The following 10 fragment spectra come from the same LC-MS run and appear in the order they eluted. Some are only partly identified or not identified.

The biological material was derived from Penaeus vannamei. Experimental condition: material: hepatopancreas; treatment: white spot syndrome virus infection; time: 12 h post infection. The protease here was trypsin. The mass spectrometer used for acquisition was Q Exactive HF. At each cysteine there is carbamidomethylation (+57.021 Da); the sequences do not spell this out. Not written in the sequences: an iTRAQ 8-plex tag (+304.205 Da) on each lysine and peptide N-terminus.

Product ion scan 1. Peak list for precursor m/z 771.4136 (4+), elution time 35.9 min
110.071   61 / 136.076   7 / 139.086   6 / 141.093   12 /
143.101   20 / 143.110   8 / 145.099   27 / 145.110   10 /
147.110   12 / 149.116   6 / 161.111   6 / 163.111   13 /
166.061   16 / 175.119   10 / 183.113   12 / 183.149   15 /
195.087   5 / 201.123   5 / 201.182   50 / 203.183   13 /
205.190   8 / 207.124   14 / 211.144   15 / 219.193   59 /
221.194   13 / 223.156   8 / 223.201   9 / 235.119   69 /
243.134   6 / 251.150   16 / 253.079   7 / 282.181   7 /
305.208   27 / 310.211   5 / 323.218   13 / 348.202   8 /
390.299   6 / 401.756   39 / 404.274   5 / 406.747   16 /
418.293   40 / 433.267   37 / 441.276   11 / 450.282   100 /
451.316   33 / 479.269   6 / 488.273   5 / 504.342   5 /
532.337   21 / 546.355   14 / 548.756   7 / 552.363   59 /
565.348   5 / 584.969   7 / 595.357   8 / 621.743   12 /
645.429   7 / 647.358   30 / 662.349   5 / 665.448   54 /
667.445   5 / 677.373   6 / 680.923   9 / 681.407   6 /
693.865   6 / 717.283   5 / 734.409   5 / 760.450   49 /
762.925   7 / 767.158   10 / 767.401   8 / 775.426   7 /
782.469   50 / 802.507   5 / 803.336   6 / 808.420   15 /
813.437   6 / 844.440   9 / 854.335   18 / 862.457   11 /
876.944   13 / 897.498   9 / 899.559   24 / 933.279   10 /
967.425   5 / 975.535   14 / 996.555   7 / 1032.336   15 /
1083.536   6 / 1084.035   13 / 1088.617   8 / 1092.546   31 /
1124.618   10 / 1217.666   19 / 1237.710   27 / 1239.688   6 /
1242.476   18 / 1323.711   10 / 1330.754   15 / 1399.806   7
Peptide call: QVN(deam)QSLLELHGTASGNNDPHLTK
Confidence: very strong, 98%
Identified fragments: {"451.316": "y1", "552.363": "y2", "665.448": "y3", "802.507": "y4", "401.756": "y4^2", "899.559": "y5", "450.282": "y5^2", "693.865": "y10^2", "808.420": "y13^2", "876.944": "y14^2", "584.969": "y14^3", "433.267": "b1", "532.337": "b2", "647.358": "b3", "775.426": "b4", "862.457": "b5", "975.535": "b6", "1088.617": "b7", "1217.666": "b8", "1330.754": "b9", "734.409": "b10^2", "762.925": "b11^2", "813.437": "b12^2", "1092.546": "b18^2", "844.440": "b21^3", "441.276": "y5-H2O^2", "1083.536": "b18-H2O^2", "1084.035": "b18-NH3^2", "504.342": "a2", "767.158": "precursor-NH3^4", "183.113": "internal-SL-H2O", "195.087": "internal-HG", "201.123": "internal-SL", "207.124": "internal-PH-CO", "223.156": "internal-LH-CO", "235.119": "internal-PH", "243.134": "internal-LE", "251.150": "internal-LH", "348.202": "internal-PHL", "110.071": "immonium H"}

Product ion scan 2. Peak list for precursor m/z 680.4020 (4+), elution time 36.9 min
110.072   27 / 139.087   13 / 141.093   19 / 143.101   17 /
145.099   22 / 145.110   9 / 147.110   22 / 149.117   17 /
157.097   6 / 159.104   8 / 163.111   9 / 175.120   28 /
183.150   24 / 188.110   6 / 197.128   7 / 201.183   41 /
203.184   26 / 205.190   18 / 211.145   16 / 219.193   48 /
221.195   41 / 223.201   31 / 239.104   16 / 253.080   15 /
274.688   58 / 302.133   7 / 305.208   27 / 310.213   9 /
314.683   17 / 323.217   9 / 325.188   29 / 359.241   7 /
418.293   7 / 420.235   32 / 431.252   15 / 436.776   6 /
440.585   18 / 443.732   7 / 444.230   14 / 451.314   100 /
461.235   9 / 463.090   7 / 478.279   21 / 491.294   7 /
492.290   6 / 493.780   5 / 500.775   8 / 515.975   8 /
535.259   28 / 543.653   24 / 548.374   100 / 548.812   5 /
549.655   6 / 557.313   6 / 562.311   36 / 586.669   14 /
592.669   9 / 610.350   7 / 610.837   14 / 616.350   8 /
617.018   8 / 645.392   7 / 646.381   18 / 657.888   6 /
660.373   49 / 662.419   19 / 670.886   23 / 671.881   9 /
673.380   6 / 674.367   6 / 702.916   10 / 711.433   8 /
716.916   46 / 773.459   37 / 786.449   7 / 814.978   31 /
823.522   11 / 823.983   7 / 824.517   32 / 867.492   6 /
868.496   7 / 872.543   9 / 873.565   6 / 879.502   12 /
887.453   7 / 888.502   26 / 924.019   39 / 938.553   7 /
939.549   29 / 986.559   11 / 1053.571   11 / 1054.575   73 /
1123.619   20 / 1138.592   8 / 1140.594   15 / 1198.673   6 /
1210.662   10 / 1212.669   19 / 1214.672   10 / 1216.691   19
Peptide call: RVAPEEHPVLLTEAPLNPK
Confidence: very strong, 99%
Identified fragments: {"451.314": "y1", "548.374": "y2", "274.688": "y2^2", "662.419": "y3", "872.543": "y5", "436.776": "y5^2", "986.559": "b6", "493.780": "b6^2", "1123.619": "b7", "562.311": "b7^2", "610.837": "b8^2", "660.373": "b9^2", "440.585": "b9^3", "716.916": "b10^2", "478.279": "b10^3", "773.459": "b11^2", "515.975": "b11^3", "823.983": "b12^2", "549.655": "b12^3", "888.502": "b13^2", "592.669": "b13^3", "924.019": "b14^2", "616.350": "b14^3", "645.392": "y3-NH3", "814.978": "b12-H2O^2", "879.502": "b13-H2O^2", "302.133": "internal-TEA", "310.213": "internal-PVL", "325.188": "internal-PLN", "110.072": "immonium H"}

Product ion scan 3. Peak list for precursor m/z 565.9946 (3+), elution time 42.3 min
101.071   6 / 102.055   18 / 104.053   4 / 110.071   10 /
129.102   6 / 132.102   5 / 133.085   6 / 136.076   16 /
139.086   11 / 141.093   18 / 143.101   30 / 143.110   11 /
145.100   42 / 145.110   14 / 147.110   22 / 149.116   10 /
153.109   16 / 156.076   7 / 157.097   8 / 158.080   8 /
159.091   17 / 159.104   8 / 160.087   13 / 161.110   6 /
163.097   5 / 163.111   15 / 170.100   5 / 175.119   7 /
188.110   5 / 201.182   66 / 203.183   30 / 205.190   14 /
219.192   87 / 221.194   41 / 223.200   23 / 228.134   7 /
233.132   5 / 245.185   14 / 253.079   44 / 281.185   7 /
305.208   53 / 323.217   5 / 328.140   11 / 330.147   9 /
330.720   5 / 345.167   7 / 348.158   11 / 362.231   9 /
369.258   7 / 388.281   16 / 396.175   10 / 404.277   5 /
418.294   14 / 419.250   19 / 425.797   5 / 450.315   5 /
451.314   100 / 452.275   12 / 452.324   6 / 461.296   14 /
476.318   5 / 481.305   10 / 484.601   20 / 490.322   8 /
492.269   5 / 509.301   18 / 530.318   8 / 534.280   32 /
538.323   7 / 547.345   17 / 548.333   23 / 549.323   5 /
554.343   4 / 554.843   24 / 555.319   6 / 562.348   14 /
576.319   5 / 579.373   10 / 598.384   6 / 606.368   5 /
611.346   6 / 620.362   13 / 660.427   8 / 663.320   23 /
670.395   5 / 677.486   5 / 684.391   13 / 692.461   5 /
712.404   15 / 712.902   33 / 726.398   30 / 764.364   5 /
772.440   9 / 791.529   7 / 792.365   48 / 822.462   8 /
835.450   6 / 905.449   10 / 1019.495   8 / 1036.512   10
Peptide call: NDEELNKLL
Confidence: strong, 90%
Identified fragments: {"132.102": "y1", "245.185": "y2", "677.486": "y3", "791.529": "y4", "419.250": "b1", "534.280": "b2", "663.320": "b3", "792.365": "b4", "905.449": "b5", "1019.495": "b6", "726.398": "b7^2", "102.055": "immonium E"}

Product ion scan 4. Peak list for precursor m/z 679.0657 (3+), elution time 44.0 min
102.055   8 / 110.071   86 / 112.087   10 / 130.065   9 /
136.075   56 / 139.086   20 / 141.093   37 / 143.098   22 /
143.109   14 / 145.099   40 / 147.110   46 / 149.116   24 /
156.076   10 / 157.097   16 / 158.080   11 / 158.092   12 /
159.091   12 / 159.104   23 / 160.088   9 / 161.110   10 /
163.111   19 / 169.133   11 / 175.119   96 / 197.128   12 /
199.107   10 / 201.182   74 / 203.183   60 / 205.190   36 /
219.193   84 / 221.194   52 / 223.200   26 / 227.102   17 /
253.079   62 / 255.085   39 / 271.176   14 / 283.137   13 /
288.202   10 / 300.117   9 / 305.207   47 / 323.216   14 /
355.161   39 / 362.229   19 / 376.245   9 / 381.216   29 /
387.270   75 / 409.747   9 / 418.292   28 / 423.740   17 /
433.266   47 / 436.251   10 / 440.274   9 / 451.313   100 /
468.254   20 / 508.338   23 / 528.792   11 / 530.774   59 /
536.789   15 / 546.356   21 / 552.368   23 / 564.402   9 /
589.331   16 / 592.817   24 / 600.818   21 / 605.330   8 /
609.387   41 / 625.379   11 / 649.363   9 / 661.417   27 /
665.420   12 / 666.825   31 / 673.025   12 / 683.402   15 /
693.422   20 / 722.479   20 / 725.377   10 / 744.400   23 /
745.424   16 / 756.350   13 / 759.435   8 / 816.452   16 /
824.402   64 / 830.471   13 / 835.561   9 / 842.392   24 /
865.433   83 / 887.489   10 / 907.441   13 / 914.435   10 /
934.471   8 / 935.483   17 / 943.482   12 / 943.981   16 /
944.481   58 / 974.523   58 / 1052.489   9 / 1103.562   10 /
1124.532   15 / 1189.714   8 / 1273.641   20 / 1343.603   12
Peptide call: QLFHP(ox)EQLITGK
Confidence: weak, 45%
Other possibilities: QLFH(ox)PEQLITGK [very weak, 30%]
Too few site-determining ions to place the modification firmly.
Identified fragments under the best match: {"451.313": "y1", "508.338": "y2", "609.387": "y3", "722.479": "y4", "835.561": "y5", "745.424": "y10^2", "433.266": "b1", "546.356": "b2", "693.422": "b3", "830.471": "b4", "536.789": "b6^2", "600.818": "b7^2", "665.420": "a3", "102.055": "immonium E", "110.071": "immonium H"}

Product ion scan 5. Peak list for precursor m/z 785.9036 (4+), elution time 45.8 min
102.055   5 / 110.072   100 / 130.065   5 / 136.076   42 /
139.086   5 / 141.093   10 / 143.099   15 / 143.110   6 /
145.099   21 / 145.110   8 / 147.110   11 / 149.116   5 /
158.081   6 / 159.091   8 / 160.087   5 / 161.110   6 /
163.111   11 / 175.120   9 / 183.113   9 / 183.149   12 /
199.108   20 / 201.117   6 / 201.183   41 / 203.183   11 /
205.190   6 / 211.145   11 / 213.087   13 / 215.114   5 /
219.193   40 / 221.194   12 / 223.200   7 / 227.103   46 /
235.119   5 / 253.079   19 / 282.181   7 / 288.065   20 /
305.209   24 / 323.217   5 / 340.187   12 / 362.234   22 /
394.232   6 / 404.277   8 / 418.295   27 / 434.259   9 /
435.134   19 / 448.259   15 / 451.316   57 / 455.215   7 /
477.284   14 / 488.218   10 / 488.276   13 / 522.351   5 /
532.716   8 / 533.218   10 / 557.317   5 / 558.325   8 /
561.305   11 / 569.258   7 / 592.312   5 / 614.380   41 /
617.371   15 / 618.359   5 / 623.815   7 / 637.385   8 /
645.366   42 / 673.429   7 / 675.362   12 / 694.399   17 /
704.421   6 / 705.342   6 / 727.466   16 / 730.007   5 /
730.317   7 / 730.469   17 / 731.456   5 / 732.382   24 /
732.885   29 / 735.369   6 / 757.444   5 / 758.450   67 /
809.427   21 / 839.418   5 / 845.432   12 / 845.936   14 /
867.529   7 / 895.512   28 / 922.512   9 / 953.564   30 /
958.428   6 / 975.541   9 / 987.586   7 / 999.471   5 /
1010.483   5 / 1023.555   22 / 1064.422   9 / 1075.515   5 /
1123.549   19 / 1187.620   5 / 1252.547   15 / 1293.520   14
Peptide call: GPWIHPEIDNPEYTPDPEIYK + a sodium ion in place of a proton (+21.982 Da) (site open)
Confidence: strong, 90%
Identified fragments: {"451.316": "y1", "614.380": "y2", "727.466": "y3", "953.564": "y5", "477.284": "y5^2", "1187.620": "y7", "839.418": "y11^2", "1123.549": "y16^2", "362.234": "b1", "645.366": "b3", "758.450": "b4", "895.512": "b5", "448.259": "b5^2", "561.305": "b7^2", "675.362": "b9^2", "732.382": "b10^2", "845.432": "b12^2", "617.371": "a3", "199.108": "internal-TP", "227.103": "internal-PE", "235.119": "internal-HP", "340.187": "internal-PEI", "455.215": "internal-PEID", "569.258": "internal-PEIDN", "102.055": "immonium E", "110.072": "immonium H", "136.076": "immonium Y", "159.091": "immonium W", "732.885": "b10^2 M+1", "845.936": "b12^2 M+1"}

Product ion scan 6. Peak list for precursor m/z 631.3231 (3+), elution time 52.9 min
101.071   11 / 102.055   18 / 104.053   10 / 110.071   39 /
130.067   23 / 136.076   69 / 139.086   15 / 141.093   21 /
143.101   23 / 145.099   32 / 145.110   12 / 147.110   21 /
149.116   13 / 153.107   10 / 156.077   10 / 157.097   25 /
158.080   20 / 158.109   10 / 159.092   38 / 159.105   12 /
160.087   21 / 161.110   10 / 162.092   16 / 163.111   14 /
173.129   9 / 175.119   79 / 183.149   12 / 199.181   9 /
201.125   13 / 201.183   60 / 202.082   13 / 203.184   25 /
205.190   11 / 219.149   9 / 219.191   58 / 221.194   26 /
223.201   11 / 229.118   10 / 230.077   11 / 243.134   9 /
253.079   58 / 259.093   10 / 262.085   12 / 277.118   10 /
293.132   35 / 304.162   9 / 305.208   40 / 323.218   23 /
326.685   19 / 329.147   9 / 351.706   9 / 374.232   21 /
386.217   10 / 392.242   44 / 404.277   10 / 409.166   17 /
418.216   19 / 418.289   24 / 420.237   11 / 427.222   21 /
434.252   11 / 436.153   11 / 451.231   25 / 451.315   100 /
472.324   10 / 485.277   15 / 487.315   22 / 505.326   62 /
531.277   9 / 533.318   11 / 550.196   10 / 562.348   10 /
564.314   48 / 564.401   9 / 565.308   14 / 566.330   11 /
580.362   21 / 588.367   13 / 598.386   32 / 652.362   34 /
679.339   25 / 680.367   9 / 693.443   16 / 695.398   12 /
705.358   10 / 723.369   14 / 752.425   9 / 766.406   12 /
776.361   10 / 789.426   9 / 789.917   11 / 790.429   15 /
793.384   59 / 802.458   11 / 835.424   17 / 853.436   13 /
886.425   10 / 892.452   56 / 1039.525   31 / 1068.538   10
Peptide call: SIM(ox)NSFVNDIFER
Confidence: very strong, 99%
Identified fragments: {"175.119": "y1", "304.162": "y2", "451.231": "y3", "564.314": "y4", "679.339": "y5", "793.384": "y6", "892.452": "y7", "1039.525": "y8", "392.242": "b1", "505.326": "b2", "652.362": "b3", "766.406": "b4", "853.436": "b5", "776.361": "y6-NH3", "487.315": "b2-H2O", "588.367": "b3-CH4SO", "835.424": "b5-H2O", "329.147": "internal-VND", "102.055": "immonium E", "104.053": "immonium M"}

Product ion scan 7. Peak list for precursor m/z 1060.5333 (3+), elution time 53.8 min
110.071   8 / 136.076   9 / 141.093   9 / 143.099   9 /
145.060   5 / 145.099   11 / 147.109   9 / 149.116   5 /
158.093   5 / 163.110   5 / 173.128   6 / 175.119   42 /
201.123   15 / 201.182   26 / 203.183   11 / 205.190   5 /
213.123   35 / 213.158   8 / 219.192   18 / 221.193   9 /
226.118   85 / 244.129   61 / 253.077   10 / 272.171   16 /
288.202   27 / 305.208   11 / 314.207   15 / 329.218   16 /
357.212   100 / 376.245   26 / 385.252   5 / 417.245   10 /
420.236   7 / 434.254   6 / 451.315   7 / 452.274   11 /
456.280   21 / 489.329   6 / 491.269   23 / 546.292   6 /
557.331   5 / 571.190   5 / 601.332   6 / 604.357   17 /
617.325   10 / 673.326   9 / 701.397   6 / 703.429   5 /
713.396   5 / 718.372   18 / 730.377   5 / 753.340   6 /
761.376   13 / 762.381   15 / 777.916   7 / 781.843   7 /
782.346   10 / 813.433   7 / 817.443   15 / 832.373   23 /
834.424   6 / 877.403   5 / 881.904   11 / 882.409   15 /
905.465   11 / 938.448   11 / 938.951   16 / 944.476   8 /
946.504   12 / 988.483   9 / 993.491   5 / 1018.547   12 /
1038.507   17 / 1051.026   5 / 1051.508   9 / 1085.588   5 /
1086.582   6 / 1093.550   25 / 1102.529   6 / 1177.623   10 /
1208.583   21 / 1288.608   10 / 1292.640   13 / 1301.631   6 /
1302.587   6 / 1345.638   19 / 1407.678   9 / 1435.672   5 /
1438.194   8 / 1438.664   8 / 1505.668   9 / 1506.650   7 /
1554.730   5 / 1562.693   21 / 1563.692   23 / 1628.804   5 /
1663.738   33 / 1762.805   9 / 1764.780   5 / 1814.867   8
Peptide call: ALDEEMKEAFN(deam)N(deam)AYLELGGLGER
Confidence: strong, 90%
Identified fragments: {"175.119": "y1", "701.397": "y7", "1177.623": "y11", "1292.640": "y12", "1407.678": "y13", "1554.730": "y14", "1288.608": "y20^2", "376.245": "b1", "489.329": "b2", "604.357": "b3", "993.491": "b6", "713.396": "b7^2", "777.916": "b8^2", "813.433": "b9^2", "944.476": "b11^2", "158.093": "y1-NH3", "136.076": "immonium Y"}

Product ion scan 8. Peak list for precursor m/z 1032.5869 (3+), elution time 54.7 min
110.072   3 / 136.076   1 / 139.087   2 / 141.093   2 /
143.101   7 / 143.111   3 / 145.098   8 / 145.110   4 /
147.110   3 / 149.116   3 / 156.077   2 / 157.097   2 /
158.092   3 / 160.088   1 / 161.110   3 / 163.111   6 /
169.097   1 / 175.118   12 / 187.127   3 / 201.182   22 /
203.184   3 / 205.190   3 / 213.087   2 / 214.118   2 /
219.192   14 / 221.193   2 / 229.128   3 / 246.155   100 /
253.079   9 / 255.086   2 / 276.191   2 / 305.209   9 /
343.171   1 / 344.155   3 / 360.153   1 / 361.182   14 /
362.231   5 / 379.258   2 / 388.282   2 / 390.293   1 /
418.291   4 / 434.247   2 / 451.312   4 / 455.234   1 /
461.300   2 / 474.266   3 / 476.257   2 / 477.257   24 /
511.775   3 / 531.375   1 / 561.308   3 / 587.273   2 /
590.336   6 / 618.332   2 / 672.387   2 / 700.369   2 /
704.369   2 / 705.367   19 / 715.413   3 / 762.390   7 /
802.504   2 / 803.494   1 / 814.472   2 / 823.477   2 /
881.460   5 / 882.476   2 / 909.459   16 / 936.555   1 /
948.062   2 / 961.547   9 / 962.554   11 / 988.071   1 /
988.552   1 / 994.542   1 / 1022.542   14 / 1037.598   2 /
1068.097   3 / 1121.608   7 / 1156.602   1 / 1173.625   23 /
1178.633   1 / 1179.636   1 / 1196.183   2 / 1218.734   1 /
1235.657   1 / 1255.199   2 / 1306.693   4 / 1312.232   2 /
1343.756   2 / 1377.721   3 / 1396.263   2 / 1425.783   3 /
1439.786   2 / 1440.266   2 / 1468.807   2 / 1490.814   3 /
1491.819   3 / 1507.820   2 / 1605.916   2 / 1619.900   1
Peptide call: GDIDGFLVGGAALKPDFVQIIN(deam)AR
Confidence: very strong, 99%
Identified fragments: {"175.118": "y1", "246.155": "y2", "361.182": "y3", "474.266": "y4", "715.413": "y6", "814.472": "y7", "961.547": "y8", "1173.625": "y10", "1605.916": "y11", "988.071": "y16^2", "1037.598": "y17^2", "1196.183": "y20^2", "362.231": "b1", "477.257": "b2", "590.336": "b3", "705.367": "b4", "762.390": "b5", "909.459": "b6", "1022.542": "b7", "1121.608": "b8", "1178.633": "b9", "1235.657": "b10", "1306.693": "b11", "1377.721": "b12", "1490.814": "b13", "1068.097": "b16^2", "1255.199": "b19^2", "1425.783": "b22^2", "158.092": "y1-NH3", "229.128": "y2-NH3", "343.171": "y3-H2O", "344.155": "y3-NH3", "1156.602": "y10-NH3", "881.460": "a6", "994.542": "a7", "157.097": "internal-VG", "213.087": "internal-PD", "214.118": "internal-VGG", "360.153": "internal-PDF", "700.369": "internal-PDFVQI", "962.554": "y8 M+1", "1179.636": "b9 M+1", "1491.819": "b13 M+1"}

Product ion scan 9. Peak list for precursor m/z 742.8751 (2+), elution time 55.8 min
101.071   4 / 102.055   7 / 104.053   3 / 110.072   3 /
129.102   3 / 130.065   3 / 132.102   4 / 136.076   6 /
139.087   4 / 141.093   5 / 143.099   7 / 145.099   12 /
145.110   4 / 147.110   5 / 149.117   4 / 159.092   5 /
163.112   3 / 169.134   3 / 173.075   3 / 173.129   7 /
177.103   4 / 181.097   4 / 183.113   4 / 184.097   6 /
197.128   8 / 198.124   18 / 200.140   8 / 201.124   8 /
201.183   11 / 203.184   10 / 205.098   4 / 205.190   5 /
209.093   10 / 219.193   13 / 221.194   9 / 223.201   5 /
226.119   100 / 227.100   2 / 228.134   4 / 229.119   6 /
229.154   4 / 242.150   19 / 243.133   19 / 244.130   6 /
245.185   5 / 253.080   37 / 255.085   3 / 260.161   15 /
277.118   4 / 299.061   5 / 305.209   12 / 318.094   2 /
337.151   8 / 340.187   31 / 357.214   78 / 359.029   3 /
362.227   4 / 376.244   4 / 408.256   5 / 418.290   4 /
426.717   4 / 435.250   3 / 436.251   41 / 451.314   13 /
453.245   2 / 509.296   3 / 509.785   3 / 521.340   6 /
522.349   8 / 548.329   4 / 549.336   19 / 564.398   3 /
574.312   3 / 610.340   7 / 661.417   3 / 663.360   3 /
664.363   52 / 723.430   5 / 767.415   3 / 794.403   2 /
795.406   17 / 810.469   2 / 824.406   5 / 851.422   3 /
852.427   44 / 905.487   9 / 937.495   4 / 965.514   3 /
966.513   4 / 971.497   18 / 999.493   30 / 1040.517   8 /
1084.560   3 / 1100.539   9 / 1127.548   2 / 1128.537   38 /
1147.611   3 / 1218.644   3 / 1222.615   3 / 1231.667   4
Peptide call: MLDMGFEPQI
Confidence: very strong, 99%
Identified fragments: {"132.102": "y1", "260.161": "y2", "357.214": "y3", "436.251": "b1", "549.336": "b2", "664.363": "b3", "795.406": "b4", "852.427": "b5", "999.493": "b6", "1128.537": "b7", "242.150": "y2-H2O", "243.133": "y2-NH3", "340.187": "y3-NH3", "408.256": "a1", "521.340": "a2", "767.415": "a4", "971.497": "a6", "1100.539": "a7", "177.103": "internal-GF-CO", "198.124": "internal-PQ-CO", "201.124": "internal-LD-CO", "205.098": "internal-GF", "209.093": "internal-EP-H2O", "226.119": "internal-PQ", "227.100": "internal-EP", "229.119": "internal-LD", "277.118": "internal-FE", "101.071": "immonium Q", "102.055": "immonium E", "104.053": "immonium M"}

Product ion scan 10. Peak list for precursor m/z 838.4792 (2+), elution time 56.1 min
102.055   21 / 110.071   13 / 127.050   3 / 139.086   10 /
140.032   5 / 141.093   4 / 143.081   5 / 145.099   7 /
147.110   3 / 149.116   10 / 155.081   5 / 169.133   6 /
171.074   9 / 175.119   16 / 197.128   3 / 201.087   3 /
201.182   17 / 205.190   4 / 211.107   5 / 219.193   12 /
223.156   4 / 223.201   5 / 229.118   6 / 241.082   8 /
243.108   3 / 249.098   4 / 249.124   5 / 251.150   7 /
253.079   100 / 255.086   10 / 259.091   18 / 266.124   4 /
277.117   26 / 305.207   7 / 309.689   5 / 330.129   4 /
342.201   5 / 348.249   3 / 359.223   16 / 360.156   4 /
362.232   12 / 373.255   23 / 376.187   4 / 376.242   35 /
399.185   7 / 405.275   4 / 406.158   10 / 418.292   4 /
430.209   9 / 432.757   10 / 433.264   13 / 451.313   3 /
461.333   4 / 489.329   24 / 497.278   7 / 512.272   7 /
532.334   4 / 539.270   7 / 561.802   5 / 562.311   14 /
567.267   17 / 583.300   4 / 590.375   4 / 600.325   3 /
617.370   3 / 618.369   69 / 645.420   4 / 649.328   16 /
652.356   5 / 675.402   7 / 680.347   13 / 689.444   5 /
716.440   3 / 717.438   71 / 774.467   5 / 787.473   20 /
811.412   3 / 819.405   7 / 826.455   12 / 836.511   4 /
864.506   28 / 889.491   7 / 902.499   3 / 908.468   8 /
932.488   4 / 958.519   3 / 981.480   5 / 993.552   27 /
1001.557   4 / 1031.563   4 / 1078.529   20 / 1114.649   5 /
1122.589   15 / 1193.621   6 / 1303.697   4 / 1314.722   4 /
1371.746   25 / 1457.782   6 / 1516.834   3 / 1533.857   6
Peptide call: GAELVDSVLDVVR
Confidence: strong, 90%
Identified fragments: {"175.119": "y1", "373.255": "y3", "787.473": "y7", "902.499": "y8", "1001.557": "y9", "1114.649": "y10", "1314.722": "y12", "362.232": "b1", "433.264": "b2", "562.311": "b3", "675.402": "b4", "774.467": "b5", "889.491": "b6", "1303.697": "b10", "342.201": "y6-NH3^2", "958.519": "b7-H2O", "405.275": "a2", "102.055": "immonium E"}